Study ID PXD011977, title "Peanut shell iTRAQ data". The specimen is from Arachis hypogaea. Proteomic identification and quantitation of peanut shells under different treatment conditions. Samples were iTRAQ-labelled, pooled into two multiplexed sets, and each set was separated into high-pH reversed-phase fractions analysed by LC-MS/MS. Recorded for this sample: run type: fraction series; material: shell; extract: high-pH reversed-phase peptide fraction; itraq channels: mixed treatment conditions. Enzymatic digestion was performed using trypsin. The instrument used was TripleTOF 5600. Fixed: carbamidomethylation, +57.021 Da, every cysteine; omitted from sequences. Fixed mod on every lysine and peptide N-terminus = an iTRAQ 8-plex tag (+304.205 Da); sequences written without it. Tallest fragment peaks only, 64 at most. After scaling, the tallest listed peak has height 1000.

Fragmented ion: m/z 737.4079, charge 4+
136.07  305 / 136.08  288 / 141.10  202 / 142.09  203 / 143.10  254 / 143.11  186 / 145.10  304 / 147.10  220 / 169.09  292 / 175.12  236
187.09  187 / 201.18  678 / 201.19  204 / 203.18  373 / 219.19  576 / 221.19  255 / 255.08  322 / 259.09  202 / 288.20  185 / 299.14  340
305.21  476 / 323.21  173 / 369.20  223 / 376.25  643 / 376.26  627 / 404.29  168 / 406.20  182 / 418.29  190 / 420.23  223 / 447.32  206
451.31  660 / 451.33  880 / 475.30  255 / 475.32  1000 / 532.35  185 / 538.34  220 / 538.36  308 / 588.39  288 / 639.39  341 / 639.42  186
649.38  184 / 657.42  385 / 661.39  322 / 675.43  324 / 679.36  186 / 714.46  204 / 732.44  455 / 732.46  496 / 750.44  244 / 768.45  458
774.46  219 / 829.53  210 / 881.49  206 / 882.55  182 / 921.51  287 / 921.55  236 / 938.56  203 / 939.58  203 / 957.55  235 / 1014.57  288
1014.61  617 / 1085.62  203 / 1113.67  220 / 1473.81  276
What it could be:
1) AVLSGPAGGVVGYSQTLFGIETSK: 99%
Modifications: only the fixed ones | Mass error: -10.1 ppm | Intensity explained: 36% | Bond coverage: 13 of 23
Interpreted peaks: y1 at 451.33 | y2 at 538.34 | y4 at 768.45 | y6 at 938.56 | y7 at 1085.62 | b1 at 376.25 | b2 at 475.32 | b3 at 588.39 | b4 at 675.43 | b5 at 732.46 | b8 at 957.55 | b9 at 1014.57 | b10 at 1113.67 | y4-H2O at 750.44 | y6-NH3 at 921.51 | b4-H2O at 657.42 | b5-H2O at 714.46 | b7-H2O at 882.55 | a2 at 447.32 | immonium Y at 136.08